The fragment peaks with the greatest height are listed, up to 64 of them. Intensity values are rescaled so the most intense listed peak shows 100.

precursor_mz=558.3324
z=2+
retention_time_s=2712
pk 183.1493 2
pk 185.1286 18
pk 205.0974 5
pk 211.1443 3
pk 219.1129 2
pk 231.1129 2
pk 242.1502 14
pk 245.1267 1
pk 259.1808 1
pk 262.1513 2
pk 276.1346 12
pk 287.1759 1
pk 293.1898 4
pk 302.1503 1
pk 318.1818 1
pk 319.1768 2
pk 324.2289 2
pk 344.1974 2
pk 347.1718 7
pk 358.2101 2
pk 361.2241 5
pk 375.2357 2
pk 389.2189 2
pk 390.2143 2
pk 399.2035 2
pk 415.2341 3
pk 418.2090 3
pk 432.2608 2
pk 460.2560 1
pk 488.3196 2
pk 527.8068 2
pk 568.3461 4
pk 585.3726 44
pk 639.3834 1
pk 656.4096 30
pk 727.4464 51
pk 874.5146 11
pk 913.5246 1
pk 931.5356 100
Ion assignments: 262.1513 [y2]; 375.2357 [y3]; 488.3196 [y4]; 585.3726 [y5]; 293.1898 [y5^2]; 656.4096 [y6]; 727.4464 [y7]; 874.5146 [y8]; 931.5356 [y9]; 185.1286 [b2]; 242.1502 [b3]; 389.2189 [b4]; 460.2560 [b5]; 245.1267 [y2-17]; 358.2101 [y3-17]; 568.3461 [y5-17]; 639.3834 [y6-17]; 913.5246 [y9-18]; 361.2241 [a4]; 432.2608 [a5]; 183.1493 [internal-PL-28]; 205.0974 [internal-GF]; 211.1443 [internal-PL]; 219.1129 [internal-FA]; 276.1346 [internal-GFA]; 318.1818 [internal-IGF]; 324.2289 [internal-PLL]; 347.1718 [internal-GFAA]
Peptide matches:
1. AIGFAAPLLSR | very strong, 99%
Formula: C52H86N14O13; Backbone bonds with an ion: 8 of 10; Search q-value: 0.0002; Protein match: arsenite-transporting ATPase (CT1939, Q8KB52); Species: Chlorobaculum tepidum; Neutral mass: 1114.650 Da

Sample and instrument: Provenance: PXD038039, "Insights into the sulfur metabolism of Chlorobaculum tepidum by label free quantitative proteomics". The sample was obtained from Chlorobaculum tepidum TLS. Sample conditions: material: extracellular sulfur globules; time: 40 hours post incubation. Protease for the digest: trypsin. How were the ions fragmented? By HCD.